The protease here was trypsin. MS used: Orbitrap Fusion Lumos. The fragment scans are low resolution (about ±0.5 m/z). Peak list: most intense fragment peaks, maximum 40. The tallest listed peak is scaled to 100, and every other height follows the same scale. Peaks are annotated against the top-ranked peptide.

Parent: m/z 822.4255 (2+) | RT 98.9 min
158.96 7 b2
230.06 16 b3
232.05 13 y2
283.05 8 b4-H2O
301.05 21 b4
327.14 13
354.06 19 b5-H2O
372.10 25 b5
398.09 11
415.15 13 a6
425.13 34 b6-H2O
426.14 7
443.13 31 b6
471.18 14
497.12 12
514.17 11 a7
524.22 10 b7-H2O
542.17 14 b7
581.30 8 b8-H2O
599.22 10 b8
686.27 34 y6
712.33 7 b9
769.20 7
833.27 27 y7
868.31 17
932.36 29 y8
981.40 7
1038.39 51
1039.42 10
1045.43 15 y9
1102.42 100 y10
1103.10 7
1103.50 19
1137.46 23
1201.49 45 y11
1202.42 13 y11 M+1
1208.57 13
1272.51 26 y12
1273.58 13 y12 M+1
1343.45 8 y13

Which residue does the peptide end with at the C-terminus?
The residue is arginine (R).

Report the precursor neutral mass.
Subtract 1.00728 from the m/z and multiply the result by 2: 1642.836 Da.

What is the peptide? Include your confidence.
1. TGAAAAVGLVM[+15.9949]PELDGR (0.99)

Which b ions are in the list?
b2, b3, b4, b5, b6, b7, b8 and b9.

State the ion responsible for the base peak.
The ion y10 gives the peak at m/z 1102.42; it corresponds to the last 10 residues (GLVMPELDGR), charge 1+.

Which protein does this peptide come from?
Glyceraldehyde-3-phosphate dehydrogenase, chromosomal (cbbGC, P50321), residues 213 to 229 (not unique: other genes encoding it, 1).

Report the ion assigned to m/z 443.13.
You are looking at b6 at m/z 443.13, which corresponds to the first 6 residues (TGAAAA), charge 1+.